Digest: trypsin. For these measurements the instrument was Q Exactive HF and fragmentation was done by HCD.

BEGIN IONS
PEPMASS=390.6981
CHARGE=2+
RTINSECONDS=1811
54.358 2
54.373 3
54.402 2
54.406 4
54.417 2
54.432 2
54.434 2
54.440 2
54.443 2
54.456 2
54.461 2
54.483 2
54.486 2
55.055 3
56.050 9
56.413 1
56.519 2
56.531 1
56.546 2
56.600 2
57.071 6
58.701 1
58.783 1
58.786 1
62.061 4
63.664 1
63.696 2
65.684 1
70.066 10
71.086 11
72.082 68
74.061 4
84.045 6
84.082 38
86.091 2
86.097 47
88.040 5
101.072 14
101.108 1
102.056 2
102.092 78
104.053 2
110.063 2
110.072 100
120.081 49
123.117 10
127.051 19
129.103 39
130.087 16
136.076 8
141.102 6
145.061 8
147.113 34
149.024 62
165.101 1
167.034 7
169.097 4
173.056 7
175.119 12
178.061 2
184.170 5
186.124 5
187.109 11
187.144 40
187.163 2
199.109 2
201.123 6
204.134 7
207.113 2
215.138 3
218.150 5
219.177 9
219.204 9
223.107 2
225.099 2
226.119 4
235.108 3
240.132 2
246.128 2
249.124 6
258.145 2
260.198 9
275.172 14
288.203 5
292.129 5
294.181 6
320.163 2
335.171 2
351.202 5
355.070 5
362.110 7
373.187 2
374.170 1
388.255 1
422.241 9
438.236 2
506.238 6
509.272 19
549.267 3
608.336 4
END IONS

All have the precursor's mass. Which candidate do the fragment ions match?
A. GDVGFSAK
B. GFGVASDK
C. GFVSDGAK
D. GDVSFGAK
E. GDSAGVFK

D, sequence GDVSFGAK.

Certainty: very strong
Interpreted peaks: imm(V) = 72.082, imm(F) = 120.081, y1-H2O = 129.103, imm(K-NH3) = 84.082, y1 = 147.113, y5 = 509.272, y1-NH3 = 130.087, y3 = 275.172, y4 = 422.241, a2 = 145.061, b2 = 173.056, y2-NH3 = 201.123, internal-SFG = 292.129, y2 = 218.150, imm(D) = 88.040, y6 = 608.336, y3-NH3 = 258.145, imm(K) = 101.108